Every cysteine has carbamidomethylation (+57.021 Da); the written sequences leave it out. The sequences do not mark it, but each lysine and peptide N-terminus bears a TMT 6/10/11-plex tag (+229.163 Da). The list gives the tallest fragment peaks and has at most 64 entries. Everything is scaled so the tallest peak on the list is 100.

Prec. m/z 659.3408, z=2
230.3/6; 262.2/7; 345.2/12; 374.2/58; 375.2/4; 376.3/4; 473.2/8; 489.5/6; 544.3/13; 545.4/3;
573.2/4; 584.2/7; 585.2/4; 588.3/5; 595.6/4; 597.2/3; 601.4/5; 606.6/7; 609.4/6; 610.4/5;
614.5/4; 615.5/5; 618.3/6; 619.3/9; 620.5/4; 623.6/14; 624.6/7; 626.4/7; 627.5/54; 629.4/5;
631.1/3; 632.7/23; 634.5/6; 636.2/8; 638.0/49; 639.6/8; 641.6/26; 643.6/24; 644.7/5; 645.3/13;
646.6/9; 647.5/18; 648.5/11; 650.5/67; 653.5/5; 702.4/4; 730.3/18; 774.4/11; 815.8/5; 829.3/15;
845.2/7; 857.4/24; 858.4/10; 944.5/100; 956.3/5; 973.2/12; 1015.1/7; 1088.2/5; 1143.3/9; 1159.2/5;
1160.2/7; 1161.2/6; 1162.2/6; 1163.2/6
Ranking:
1) DQAWVDAQR - 0.99
Theoretical neutral mass: 1316.6676 Da; Precursor error: -0.4 ppm; Explained intensity: 39%; Backbone bonds with an ion: 6 of 8; Protein's organism: Homo sapiens; Precursor neutral mass: 1316.667 Da; Order not fixed by the main ion series: A7-R9
Marked peaks: 374.2 is y3, 588.3 is y5, 774.4 is y6, 345.2 is b1, 473.2 is b2, 544.3 is b3, 730.3 is b4, 829.3 is b5, 944.5 is b6, 702.4 is a4, 650.5 is parent-H2O^2, 375.2 is y3 13C, 545.4 is b3 13C

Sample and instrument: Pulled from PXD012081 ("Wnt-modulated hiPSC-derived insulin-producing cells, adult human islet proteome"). Species: Homo sapiens. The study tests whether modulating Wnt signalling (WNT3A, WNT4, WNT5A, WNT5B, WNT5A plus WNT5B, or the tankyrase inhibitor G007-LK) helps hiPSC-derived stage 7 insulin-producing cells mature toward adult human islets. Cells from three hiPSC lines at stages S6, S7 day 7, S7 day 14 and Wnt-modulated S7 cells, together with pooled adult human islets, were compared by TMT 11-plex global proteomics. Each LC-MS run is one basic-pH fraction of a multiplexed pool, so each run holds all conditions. Sample details: run type: fraction series; material: hiPSC-derived pancreatic endocrine cells and adult pancreatic islets (mixed in TMT pool); extract: basic pH reversed-phase peptide fraction. Peptides were generated by digestion with trypsin. Fragment spectra were generated by CID and measured on Orbitrap Fusion. Fragment masses are of low resolution, good to about 0.5 m/z.